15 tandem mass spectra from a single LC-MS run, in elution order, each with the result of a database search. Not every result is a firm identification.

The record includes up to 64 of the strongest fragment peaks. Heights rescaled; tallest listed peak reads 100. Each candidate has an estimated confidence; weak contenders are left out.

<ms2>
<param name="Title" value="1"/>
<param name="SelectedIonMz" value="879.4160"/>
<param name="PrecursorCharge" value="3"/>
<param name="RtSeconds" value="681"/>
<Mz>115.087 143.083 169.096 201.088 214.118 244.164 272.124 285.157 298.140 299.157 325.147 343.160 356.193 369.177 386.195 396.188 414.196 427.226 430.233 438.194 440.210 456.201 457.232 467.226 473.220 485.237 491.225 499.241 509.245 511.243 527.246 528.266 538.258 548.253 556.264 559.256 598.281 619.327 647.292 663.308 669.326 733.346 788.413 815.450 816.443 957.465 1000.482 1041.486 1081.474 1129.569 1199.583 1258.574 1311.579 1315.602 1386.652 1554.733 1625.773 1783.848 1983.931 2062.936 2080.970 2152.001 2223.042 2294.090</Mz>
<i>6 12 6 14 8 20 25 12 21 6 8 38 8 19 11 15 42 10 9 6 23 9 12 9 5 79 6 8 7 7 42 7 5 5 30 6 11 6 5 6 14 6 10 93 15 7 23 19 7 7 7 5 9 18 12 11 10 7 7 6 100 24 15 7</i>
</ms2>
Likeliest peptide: AAEAAAAPAESAAPAAGEEPSKEEGEPK (confidence 99%)
Elemental formula: C110H174N30O45 | Matched intensity: 65%
Peaks accounted for: 244.16 is y2, 430.23 is y4, 1000.48 is y9, 1258.57 is y11, 1315.60 is y12, 1386.65 is y13, 1554.73 is y15, 1625.77 is y16, 1783.85 is y18, 1983.93 is y20, 2080.97 is y21, 2152.00 is y22, 2223.04 is y23, 2294.09 is y24, 143.08 is b2, 272.12 is b3, 343.16 is b4, 414.20 is b5, 485.24 is b6, 556.26 is b7, 2062.94 is y21-H2O, 325.15 is b4-H2O, 396.19 is b5-H2O, 467.23 is b6-H2O, 538.26 is b7-H2O, 115.09 is a2, 169.10 is int(AP), 201.09 is int(AE), 214.12 is int(AAA), 285.16 is int(AAAA), 298.14 is int(PAE), 369.18 is int(APAE), 527.25 is int(PAESAA)

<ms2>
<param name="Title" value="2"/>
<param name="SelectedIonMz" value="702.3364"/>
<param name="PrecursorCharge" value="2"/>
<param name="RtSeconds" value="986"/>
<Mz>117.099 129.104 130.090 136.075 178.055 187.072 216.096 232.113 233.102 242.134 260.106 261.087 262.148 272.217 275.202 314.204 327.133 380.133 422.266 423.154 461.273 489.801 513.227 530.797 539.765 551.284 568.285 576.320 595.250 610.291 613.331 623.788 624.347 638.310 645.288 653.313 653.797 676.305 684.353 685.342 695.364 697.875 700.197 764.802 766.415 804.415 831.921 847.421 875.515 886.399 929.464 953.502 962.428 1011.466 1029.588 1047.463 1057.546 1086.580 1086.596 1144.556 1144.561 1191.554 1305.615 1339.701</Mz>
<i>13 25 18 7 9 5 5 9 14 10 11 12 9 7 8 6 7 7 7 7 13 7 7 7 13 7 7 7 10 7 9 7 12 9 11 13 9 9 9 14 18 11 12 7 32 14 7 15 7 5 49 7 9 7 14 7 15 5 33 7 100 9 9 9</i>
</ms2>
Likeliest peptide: VC(+57.02)SQYAAYGEKK (confidence 99%)
Elemental formula: C61H94N16O20S | Matched intensity: 37%
Peaks accounted for: 461.27 is y4, 624.35 is y5, 695.36 is y6, 766.42 is y7, 929.46 is y8, 1057.55 is y9, 1144.56 is y10, 260.11 is b2, 129.10 is y1-H2O, 232.11 is a2, 136.08 is imm(Y)

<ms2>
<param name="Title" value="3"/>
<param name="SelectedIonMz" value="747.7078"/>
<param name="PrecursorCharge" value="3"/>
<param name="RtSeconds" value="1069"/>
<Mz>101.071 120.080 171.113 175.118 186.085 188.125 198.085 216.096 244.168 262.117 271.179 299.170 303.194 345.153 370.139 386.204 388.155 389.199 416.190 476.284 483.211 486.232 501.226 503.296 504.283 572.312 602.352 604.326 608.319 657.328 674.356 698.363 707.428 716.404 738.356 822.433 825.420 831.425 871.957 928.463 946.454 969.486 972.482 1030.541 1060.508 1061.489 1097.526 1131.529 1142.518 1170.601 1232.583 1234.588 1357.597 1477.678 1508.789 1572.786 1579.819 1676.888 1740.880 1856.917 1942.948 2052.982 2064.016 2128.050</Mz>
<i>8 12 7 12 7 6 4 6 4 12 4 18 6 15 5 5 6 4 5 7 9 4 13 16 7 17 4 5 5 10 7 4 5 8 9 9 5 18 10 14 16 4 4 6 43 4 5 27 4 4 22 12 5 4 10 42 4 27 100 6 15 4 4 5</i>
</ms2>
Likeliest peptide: LGQSDPAPLQHQM(+15.99)DIYQKR (confidence 99%)
Elemental formula: C96H153N29O31S | Matched intensity: 47%
Peaks accounted for: 175.12 is y1, 707.43 is y5, 822.43 is y6, 969.49 is y7, 1097.53 is y8, 1234.59 is y9, 1572.79 is y12, 1740.88 is y14, 928.46 is y15++, 1942.95 is y16, 2128.05 is y18, 171.11 is b2, 299.17 is b3, 386.20 is b4, 501.23 is b5, 1170.60 is y9-CH4SO, 1508.79 is y12-CH4SO, 1676.89 is y14-CH4SO, 2052.98 is y17-H2O, 2064.02 is y18-CH4SO, 483.21 is b5-H2O, 271.18 is a3, 101.07 is imm(Q)

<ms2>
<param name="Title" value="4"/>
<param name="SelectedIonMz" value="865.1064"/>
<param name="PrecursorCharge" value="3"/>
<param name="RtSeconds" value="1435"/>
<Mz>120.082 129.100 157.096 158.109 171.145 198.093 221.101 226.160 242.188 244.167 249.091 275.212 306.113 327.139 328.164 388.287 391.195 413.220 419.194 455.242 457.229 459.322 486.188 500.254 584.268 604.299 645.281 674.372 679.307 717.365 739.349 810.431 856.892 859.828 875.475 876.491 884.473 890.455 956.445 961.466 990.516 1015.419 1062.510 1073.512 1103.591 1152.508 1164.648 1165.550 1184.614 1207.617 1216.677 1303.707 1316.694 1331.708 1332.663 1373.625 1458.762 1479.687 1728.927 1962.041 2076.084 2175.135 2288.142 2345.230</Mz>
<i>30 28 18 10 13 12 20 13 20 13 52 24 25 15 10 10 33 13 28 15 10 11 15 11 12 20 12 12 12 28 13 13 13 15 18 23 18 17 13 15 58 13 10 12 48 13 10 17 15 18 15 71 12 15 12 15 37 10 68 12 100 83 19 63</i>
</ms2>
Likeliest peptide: M(+15.99)TGLVDEAIDTKSLLDASEEAIKK (confidence 90%)
Elemental formula: C110H189N27O42S | Matched intensity: 45%
Peaks accounted for: 275.21 is y2, 388.29 is y3, 459.32 is y4, 875.48 is y8, 990.52 is y9, 1103.59 is y10, 1216.68 is y11, 1303.71 is y12, 2076.08 is y19, 2175.14 is y20, 2345.23 is y22, 249.09 is b2, 306.11 is b3, 419.19 is b4, 129.10 is y1-H2O, 500.25 is b5-H2O, 457.23 is int(LVDE)

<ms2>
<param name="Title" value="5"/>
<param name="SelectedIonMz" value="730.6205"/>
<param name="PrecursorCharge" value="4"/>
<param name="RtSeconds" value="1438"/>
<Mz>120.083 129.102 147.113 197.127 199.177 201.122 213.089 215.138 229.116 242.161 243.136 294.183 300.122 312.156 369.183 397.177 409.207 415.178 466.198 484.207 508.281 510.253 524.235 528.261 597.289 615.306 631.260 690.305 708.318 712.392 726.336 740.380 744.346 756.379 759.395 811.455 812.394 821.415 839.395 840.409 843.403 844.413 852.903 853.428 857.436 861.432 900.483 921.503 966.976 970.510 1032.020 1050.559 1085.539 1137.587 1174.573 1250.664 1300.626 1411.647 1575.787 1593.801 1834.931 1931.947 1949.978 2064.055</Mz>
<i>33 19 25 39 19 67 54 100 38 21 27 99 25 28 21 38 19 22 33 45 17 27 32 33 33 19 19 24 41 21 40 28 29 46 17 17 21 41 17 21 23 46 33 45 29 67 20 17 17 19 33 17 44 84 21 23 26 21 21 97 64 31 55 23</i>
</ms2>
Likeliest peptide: EISPDTTLLDLQNNDISELRKDDFK (confidence 99%)
Elemental formula: C125H203N33O47 | Matched intensity: 58%
Peaks accounted for: 147.11 is y1, 294.18 is y2, 409.21 is y3, 524.24 is y4, 921.50 is y7, 1050.56 is y8, 1137.59 is y9, 1250.66 is y10, 740.38 is y12++, 1593.80 is y13, 861.43 is y14++, 1834.93 is y15, 1949.98 is y16, 1032.02 is y17++, 243.14 is b2, 744.35 is b7, 857.44 is b8, 970.51 is b9, 1085.54 is b10, 129.10 is y1-H2O, 1575.79 is y13-H2O, 852.90 is y14-NH3++, 1931.95 is y16-H2O, 966.98 is y16-NH3++, 312.16 is b3-H2O, 726.34 is b7-H2O, 215.14 is a2, 201.12 is int(IS), 213.09 is int(PD), 300.12 is int(SPD), 120.08 is imm(F)

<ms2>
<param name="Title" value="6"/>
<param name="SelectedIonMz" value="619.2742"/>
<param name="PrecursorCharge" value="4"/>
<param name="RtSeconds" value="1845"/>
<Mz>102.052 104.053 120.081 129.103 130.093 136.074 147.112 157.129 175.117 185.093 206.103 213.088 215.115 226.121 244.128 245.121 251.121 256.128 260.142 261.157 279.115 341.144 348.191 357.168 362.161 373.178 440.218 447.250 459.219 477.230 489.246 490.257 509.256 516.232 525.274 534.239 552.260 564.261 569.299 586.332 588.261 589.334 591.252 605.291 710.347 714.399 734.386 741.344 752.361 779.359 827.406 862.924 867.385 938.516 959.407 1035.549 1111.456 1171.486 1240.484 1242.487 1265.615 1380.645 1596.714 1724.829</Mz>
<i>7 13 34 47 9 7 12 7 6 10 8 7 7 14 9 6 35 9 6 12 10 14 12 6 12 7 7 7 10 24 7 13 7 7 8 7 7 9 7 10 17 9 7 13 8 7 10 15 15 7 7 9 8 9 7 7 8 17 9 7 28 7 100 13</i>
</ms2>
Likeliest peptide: MFTTAPDQVDKEDEDFQESNK (confidence 99%)
Elemental formula: C104H156N26O42S | Matched intensity: 39%
Peaks accounted for: 147.11 is y1, 261.16 is y2, 348.19 is y3, 477.23 is y4, 605.29 is y5, 752.36 is y6, 867.39 is y7, 1111.46 is y9, 1240.48 is y10, 279.12 is b2, 129.10 is y1-H2O, 244.13 is y2-NH3, 459.22 is y4-H2O, 588.26 is y5-NH3, 534.24 is b5-H2O, 251.12 is a2, 341.14 is int(PDQ), 104.05 is imm(M), 120.08 is imm(F)

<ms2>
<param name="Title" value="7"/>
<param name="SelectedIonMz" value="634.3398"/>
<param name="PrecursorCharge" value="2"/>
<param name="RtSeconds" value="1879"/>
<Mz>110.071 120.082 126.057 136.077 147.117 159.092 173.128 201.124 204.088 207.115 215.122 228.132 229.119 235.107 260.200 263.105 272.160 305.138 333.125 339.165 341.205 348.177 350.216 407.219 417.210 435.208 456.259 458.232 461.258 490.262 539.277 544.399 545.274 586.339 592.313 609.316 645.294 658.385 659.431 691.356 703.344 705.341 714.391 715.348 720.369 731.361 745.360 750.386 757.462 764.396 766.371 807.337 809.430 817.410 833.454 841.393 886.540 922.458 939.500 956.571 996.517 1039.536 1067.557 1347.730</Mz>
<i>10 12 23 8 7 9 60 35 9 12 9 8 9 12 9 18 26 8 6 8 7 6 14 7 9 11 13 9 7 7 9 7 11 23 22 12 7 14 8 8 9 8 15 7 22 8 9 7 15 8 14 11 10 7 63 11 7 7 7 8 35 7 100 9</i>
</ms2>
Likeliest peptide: SIAYLQMNSLK (confidence 99%)
Elemental formula: C56H94N14O17S | Matched intensity: 47%
Peaks accounted for: 260.20 is y2, 592.31 is y5, 720.37 is y6, 833.45 is y7, 996.52 is y8, 1067.56 is y9, 201.12 is b2, 272.16 is b3, 703.34 is y6-NH3, 417.21 is b4-H2O, 173.13 is a2, 207.12 is int(AY-CO), 235.11 is int(AY), 333.13 is int(MNS), 136.08 is imm(Y)

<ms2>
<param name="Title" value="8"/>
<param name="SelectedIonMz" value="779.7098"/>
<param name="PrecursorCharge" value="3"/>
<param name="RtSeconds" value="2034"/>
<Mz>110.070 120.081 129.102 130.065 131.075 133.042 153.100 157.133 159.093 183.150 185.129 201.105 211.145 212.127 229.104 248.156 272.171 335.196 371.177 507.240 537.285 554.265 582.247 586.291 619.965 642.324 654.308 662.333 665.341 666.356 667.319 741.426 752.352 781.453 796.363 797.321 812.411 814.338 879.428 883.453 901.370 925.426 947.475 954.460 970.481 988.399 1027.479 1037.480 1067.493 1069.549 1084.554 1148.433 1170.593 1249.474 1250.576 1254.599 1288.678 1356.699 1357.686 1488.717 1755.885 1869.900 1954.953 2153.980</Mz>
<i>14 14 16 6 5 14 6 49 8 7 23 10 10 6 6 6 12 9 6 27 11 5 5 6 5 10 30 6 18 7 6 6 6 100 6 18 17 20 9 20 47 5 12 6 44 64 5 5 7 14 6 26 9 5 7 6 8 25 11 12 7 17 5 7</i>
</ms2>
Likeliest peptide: AIEEGVNHMWTVSAFQQHPR (confidence 99%)
Elemental formula: C103H153N31O30S | Matched intensity: 28%
Peaks accounted for: 272.17 is y2, 537.29 is y4, 665.34 is y5, 812.41 is y6, 883.45 is y7, 970.48 is y8, 1069.55 is y9, 1170.59 is y10, 185.13 is b2, 1250.58 is b11-H2O, 157.13 is a2, 110.07 is imm(H), 120.08 is imm(F), 159.09 is imm(W)

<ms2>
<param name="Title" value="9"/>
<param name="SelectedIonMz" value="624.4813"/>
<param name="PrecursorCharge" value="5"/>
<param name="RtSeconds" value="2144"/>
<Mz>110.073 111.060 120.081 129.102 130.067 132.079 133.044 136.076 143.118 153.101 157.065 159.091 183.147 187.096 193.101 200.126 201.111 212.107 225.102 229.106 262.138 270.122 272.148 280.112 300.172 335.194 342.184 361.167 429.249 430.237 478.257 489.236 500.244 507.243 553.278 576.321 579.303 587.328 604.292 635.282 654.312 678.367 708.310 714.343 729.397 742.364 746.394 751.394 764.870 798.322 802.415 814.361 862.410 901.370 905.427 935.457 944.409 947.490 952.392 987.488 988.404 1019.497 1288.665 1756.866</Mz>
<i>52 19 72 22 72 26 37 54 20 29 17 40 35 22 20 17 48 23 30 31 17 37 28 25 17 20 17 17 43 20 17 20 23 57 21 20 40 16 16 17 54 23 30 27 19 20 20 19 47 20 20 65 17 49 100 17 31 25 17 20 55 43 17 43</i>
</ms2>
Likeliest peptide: LPMPNLKDELHHSGWNTC(+57.02)SSC(+57.02)FGDSTK (confidence 90%)
Elemental formula: C132H200N38O44S3 | Matched intensity: 32%
Peaks accounted for: 335.19 is y3, 507.24 is y5, 654.31 is y6, 901.37 is y8, 988.40 is y9, 342.18 is b3, 553.28 is b5, 576.32 is b10++, 1288.67 is b11, 430.24 is b11+++, 935.46 is b16++, 129.10 is y1-H2O, 489.24 is y5-H2O, 183.15 is a2, 110.07 is imm(H), 120.08 is imm(F), 133.04 is imm(C(cam)), 159.09 is imm(W)

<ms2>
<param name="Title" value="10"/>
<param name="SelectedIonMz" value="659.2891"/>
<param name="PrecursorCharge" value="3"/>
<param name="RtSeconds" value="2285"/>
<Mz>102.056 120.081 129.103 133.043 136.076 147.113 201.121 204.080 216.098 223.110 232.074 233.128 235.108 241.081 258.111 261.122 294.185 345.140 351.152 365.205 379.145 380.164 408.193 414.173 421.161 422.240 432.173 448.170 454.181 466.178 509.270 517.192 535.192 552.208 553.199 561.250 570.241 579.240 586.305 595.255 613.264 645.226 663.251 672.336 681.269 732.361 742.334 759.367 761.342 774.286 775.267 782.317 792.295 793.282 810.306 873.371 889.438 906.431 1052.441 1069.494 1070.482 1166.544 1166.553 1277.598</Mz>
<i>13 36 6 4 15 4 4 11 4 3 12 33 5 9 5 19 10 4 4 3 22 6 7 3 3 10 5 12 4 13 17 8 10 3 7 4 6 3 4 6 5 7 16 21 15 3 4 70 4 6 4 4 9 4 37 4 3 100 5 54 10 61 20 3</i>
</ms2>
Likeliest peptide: C(+57.02)AFSSQEPYFSYSGAFK (confidence 99%)
Elemental formula: C91H122N20O28S | Matched intensity: 78%
Peaks accounted for: 147.11 is y1, 294.19 is y2, 422.24 is y4, 509.27 is y5, 672.34 is y6, 759.37 is y7, 906.43 is y8, 1069.49 is y9, 1166.55 is y10, 232.07 is b2, 379.15 is b3, 466.18 is b4, 553.20 is b5, 681.27 is b6, 810.31 is b7, 129.10 is y1-H2O, 742.33 is y7-NH3, 1277.60 is y11-H2O, 448.17 is b4-H2O, 535.19 is b5-H2O, 663.25 is b6-H2O, 792.30 is b7-H2O, 793.28 is b7-NH3, 133.04 is a1, 204.08 is a2, 351.15 is a3, 782.32 is a7, 216.10 is int(SQ), 233.13 is int(PY-CO), 235.11 is int(FS), 258.11 is int(QE), 261.12 is int(PY), 345.14 is int(SQE), 408.19 is int(PYF), 432.17 is int(SSQE), 102.06 is imm(E), 120.08 is imm(F), 136.08 is imm(Y)

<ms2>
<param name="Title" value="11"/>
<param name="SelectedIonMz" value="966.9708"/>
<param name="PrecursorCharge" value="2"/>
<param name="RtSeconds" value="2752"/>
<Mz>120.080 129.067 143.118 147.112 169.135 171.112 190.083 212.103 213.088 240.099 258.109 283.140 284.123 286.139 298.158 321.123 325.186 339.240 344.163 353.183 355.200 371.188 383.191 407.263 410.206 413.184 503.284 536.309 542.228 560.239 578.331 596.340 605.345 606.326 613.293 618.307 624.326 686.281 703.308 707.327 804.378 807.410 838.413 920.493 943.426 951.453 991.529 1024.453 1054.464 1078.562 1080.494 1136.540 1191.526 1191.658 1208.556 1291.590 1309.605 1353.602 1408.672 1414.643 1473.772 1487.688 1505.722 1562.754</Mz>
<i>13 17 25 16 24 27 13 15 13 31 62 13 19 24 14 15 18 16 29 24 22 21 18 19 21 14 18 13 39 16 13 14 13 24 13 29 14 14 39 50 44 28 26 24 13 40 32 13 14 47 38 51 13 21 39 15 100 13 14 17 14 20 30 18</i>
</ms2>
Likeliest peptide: EQLGPVTQEFWDNLEK (confidence 99%)
Elemental formula: C87H129N21O29 | Matched intensity: 48%
Peaks accounted for: 147.11 is y1, 503.28 is y4, 618.31 is y5, 804.38 is y6, 951.45 is y7, 1080.49 is y8, 1208.56 is y9, 1309.61 is y10, 1408.67 is y11, 1505.72 is y12, 1562.75 is y13, 838.41 is y14++, 258.11 is b2, 371.19 is b3, 624.33 is b6, 1191.53 is y9-NH3, 1291.59 is y10-H2O, 1487.69 is y12-H2O, 240.10 is b2-H2O, 353.18 is b3-H2O, 410.21 is b4-H2O, 606.33 is b6-H2O, 596.34 is a6, 143.12 is int(LG-CO), 171.11 is int(LG), 120.08 is imm(F)

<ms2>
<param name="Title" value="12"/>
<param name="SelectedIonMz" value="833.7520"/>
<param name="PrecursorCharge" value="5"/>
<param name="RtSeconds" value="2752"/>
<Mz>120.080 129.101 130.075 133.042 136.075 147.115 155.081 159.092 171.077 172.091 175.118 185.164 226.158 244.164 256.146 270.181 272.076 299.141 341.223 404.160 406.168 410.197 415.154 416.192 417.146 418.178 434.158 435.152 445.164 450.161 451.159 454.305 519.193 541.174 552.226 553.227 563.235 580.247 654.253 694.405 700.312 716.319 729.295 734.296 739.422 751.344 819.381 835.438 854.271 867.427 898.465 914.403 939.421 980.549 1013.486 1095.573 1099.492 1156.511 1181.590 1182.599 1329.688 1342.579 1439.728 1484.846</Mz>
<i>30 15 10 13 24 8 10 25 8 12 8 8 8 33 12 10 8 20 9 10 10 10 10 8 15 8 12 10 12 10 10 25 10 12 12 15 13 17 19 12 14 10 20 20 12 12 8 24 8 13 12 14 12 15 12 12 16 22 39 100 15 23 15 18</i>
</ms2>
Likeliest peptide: TNC(+57.02)GFPGITSDQC(+57.02)FDNGC(+57.02)C(+57.02)FDSSVTGVPWC(+57.02)FHPLPK (confidence 60%); else something unlisted (confidence 40%)
Peaks accounted for: 147.12 is y1, 244.16 is y2, 454.31 is y4, 898.47 is y7, 1181.59 is y9, 734.30 is b7, 226.16 is y2-H2O, 120.08 is imm(F), 159.09 is imm(W)

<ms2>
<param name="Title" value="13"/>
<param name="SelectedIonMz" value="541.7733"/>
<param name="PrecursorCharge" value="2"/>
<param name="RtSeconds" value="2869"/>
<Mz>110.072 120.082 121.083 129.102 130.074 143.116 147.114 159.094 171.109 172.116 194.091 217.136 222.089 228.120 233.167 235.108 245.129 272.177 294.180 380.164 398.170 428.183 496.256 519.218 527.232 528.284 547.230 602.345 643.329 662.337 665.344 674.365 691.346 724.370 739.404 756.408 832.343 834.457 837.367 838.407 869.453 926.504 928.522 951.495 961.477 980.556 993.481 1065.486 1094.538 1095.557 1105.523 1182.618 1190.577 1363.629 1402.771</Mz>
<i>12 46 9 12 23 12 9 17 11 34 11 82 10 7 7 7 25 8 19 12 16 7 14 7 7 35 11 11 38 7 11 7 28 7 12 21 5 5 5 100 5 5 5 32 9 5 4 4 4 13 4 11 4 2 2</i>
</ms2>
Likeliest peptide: MLFYSFFK (confidence 99%)
Elemental formula: C56H75N9O11S | Matched intensity: 49%
Peaks accounted for: 147.11 is y1, 294.18 is y2, 528.28 is y4, 691.35 is y5, 838.41 is y6, 951.50 is y7, 245.13 is b2, 129.10 is y1-H2O, 217.14 is a2, 235.11 is int(SF), 398.17 is int(FYS), 120.08 is imm(F)

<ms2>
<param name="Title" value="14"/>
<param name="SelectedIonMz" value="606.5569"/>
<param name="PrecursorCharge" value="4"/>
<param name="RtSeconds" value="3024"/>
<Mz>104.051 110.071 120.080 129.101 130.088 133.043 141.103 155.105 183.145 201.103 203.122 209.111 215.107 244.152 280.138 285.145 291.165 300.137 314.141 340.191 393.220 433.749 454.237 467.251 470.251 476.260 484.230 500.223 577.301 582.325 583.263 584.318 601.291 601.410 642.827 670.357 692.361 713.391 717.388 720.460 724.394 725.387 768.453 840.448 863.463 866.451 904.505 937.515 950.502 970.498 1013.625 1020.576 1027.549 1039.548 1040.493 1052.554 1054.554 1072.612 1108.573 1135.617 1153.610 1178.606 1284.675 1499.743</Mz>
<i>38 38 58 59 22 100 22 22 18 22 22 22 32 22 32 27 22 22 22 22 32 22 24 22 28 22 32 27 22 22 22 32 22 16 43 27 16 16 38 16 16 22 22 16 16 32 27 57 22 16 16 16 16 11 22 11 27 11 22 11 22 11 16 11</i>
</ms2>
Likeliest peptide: (+42.01)-AC(+57.02)PLEKALDVMVSTFHKYSGK (confidence 90%)
Elemental formula: C108H171N27O32S2 | Matched intensity: 39%
Peaks accounted for: 291.17 is y3, 454.24 is y4, 582.33 is y5, 866.45 is y7, 1153.61 is y10, 577.30 is y10++, 642.83 is y11++, 692.36 is y12++, 970.50 is y17++, 717.39 is y19+++, 484.23 is b4, 1040.49 is b9, 129.10 is y1-H2O, 130.09 is y1-NH3, 104.05 is imm(M), 110.07 is imm(H), 120.08 is imm(F), 133.04 is imm(C(cam))

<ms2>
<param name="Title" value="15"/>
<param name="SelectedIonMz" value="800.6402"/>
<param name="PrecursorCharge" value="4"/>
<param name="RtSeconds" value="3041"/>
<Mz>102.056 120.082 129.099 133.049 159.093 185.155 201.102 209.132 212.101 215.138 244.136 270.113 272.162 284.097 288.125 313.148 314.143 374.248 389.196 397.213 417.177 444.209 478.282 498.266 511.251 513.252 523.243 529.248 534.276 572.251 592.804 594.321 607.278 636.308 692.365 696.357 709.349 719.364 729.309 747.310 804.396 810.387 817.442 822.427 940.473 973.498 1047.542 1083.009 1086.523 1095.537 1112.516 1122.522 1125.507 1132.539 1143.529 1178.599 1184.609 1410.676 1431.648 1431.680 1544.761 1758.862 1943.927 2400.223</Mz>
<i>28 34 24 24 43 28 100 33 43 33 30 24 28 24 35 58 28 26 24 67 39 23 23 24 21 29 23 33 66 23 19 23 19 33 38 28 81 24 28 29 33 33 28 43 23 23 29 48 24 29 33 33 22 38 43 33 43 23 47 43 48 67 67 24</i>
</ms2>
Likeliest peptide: AESFPNTPLADLGQDVIC(+57.02)SHTEGLIC(+57.02)LNK (confidence 90%)
Elemental formula: C137H219N37O47S2 | Matched intensity: 32%
Peaks accounted for: 534.28 is y4, 1047.54 is y9, 1184.61 is y10, 592.80 is y10++, 1431.68 is y12, 1544.76 is y13, 822.43 is y14++, 1758.86 is y15, 1943.93 is y17, 1086.52 is y19++, 1178.60 is y21++, 1143.53 is b11, 270.11 is b3-H2O, 417.18 is b4-H2O, 729.31 is b7-H2O, 1125.51 is b11-H2O, 594.32 is int(PNTPLA), 102.06 is imm(E), 120.08 is imm(F)

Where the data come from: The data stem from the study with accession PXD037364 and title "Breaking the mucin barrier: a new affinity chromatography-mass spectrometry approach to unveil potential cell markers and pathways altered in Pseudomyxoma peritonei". The study covers Homo sapiens and Trypanosoma cruzi cruzi. Protease used: trypsin. Instrument = TripleTOF 6600.